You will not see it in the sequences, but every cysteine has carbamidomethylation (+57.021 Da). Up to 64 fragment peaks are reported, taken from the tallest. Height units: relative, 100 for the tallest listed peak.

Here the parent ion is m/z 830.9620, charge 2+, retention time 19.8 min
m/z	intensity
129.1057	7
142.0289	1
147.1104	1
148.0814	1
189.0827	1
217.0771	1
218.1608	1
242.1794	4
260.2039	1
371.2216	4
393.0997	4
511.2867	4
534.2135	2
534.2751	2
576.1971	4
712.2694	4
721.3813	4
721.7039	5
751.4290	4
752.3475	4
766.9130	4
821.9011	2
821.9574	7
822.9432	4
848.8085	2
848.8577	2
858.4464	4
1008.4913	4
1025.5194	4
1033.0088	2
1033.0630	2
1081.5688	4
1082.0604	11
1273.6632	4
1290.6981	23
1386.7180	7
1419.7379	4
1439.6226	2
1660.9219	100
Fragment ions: 147.1104 = y1 +K; 751.4290 = y6; 1290.6981 = y11; 1419.7379 = y12 +E; 766.9130 = y13(2+) +L; 371.2216 = b3 +KLE; 1025.5194 = b9; 1386.7180 = b12 +TFL; 1273.6632 = y11-17; 1008.4913 = b9-17; 821.9574 = parent-18(2+); 1660.9219 = parent
Top candidate: KLEPLVDDDTFLKK
Probability: 0.99
Chemical formula: C76H125N17O24; Calculated monoisotopic mass: 1659.9083 Da; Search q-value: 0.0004; Neutral mass: 1659.909 Da

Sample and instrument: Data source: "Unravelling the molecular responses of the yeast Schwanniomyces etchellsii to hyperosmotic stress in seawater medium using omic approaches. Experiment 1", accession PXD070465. Digestion enzyme: trypsin. Acquired on TripleTOF 6600+.